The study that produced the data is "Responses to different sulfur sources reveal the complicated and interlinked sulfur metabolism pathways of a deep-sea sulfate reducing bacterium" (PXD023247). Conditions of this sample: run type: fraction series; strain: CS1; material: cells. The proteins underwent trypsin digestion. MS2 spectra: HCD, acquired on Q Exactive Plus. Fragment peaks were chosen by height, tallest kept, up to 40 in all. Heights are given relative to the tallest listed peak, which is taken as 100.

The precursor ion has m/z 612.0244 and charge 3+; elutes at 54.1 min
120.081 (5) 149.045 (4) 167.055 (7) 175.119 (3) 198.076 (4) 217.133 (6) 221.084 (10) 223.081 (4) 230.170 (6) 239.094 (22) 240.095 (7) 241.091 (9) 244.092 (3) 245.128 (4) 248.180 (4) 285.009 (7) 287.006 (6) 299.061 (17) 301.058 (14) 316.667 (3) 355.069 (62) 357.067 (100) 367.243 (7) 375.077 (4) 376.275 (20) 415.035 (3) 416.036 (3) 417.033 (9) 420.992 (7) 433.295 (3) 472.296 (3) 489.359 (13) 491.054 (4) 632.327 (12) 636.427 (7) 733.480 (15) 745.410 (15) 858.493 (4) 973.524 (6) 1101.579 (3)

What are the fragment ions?
376.275: y1
745.410: b4
733.480: y4
489.359: y2
632.327: b3
367.243: y4++
636.427: y3
230.170: whole tag
973.524: b6
120.081: immonium F
858.493: b5
472.296: b2
1101.579: b7

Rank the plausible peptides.
- (tmt)-EIC(cam)LLDQPFIK(tmt) 99%

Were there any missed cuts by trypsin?
No.

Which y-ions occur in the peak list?
y1, y2, y3 and y4.

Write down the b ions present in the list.
b2, b3, b4, b5, b6 and b7.

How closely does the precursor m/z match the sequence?
The deviation from the calculated m/z of 612.0231 is +2.1 ppm.